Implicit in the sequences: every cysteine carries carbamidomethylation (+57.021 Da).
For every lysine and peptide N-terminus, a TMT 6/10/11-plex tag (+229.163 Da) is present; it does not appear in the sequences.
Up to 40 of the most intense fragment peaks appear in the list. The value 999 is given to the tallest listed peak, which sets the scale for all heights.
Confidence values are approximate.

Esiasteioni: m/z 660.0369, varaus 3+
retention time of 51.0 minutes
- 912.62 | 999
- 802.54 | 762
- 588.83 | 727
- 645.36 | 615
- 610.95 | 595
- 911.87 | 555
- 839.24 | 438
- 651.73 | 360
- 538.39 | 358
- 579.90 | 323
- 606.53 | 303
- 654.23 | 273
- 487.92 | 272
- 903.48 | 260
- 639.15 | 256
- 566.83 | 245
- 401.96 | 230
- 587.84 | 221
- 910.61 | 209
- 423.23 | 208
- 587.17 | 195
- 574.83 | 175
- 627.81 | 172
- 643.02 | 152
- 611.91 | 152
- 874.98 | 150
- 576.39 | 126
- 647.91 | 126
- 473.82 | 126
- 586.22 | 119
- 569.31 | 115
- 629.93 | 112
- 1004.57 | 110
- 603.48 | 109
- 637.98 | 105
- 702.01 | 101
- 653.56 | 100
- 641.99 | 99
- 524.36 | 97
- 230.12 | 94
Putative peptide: KEEETTPEKAQ[Deamidated] - high, 98%
Formula: C77[13C]12H147N16[15N]3O30; Calculated monoisotopic mass: 1977.0875 Da; Precursor mass error: +0.7 ppm; Bond coverage: 5 of 10; Protein's organism: Paratrimastix pyriformis; Neutral mass: 1977.089 Da; Residues whose order the peaks leave open: K1-E3, P7-E8, K9-Q11
Annotation:
- 401.96: y5++
- 423.23: b3++
- 487.92: b4++
- 538.39: b5++
- 576.39: y3
- 579.90: b6-H2O++
- 588.83: b6++
- 654.23: precursor-H2O+++
- 702.01: b8++
- 802.54: y5
- 903.48: y6
- 1004.57: y7

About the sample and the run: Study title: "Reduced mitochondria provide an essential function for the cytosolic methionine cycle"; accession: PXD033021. Biological source: Paratrimastix pyriformis. Digestion protease: trypsin. Tandem mass spectra were obtained on Orbitrap Fusion by means of CID fragmentation. MS2 resolution: low (0.5 m/z tolerance).